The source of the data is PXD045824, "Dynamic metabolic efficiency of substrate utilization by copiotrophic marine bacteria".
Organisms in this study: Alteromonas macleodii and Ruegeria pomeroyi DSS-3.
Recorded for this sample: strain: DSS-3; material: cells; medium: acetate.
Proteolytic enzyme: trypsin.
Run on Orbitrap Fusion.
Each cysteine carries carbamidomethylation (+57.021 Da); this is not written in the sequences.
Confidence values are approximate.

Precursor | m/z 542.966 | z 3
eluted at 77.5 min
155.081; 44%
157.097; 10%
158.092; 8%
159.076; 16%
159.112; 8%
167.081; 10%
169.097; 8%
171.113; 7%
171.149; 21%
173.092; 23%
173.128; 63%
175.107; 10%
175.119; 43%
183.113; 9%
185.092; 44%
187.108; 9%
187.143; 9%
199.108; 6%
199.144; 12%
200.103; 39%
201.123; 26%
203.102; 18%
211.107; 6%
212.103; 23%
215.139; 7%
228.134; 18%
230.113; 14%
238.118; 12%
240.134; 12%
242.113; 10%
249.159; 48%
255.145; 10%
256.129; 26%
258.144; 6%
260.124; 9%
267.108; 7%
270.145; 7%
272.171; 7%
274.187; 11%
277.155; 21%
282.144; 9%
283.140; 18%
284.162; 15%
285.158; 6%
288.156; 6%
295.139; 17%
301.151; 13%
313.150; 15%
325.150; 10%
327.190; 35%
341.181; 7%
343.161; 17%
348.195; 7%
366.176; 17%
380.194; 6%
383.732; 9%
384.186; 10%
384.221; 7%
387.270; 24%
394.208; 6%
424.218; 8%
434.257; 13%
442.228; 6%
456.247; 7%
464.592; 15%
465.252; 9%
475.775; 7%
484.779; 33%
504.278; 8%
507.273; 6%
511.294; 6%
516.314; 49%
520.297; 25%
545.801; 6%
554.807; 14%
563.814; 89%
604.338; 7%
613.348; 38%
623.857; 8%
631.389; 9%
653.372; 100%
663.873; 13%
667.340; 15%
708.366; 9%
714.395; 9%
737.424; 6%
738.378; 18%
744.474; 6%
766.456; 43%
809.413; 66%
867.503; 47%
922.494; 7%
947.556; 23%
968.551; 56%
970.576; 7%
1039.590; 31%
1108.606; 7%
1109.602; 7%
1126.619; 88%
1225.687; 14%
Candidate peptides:
1. AGATTVSATTLHEIVR (0.99)
Molecular formula: C69H119N21O24
Calculated mass: 1625.8737 Da
Intensity explained: 69%
Source protein: Beta sliding clamp (dnaN, Q5LWV3)
Measured neutral mass: 1625.876 Da
Peak identities: 155.081 (AT-H2O internal), 158.092 (y_1-NH3+), 159.076 (SA internal), 159.112 (VS-CO internal), 169.097 (VS-H2O internal), 173.092 (AT internal), 173.128 (TV-CO internal), 175.107 (TT-CO internal), 175.119 (y_1+), 183.113 (TV-H2O internal), 185.092 (TT-H2O internal), 187.108 (VS internal), 187.143 (TL-CO internal), 200.103 (b_3+), 201.123 (TV internal), 203.102 (TT internal), 212.103 (GAT-H2O internal), 215.139 (TL internal), 230.113 (GAT internal), 240.134 (VSA-H2O internal), 242.113 (SAT-H2O internal), 258.144 (VSA internal), 260.124 (SAT internal), 267.108 (HE internal), 270.145 (TVS-H2O internal), 274.187 (y_2+), 283.140 (b_4-H2O+), 288.156 (TVS internal), 301.151 (b_4+), 327.190 (y_5++), 380.194 (LHE internal), 383.732 (y_6++), 384.186 (b_5-H2O+), 387.270 (y_3+), 434.257 (y_7++), 475.775 (y_8-H2O++), 484.779 (y_8++), 511.294 (y_9-H2O++), 516.314 (y_4+), 520.297 (y_9++), 554.807 (y_10-H2O++), 563.814 (y_10++), 604.338 (y_11-H2O++), 613.348 (y_11++), 653.372 (y_5+), 663.873 (y_12++), 714.395 (y_13++), 766.456 (y_6+), 867.503 (y_7+), 968.551 (y_8+), 1039.590 (y_9+), 1108.606 (y_10-H2O+), 1109.602 (y_10-NH3+), 1126.619 (y_10+), 1225.687 (y_11+)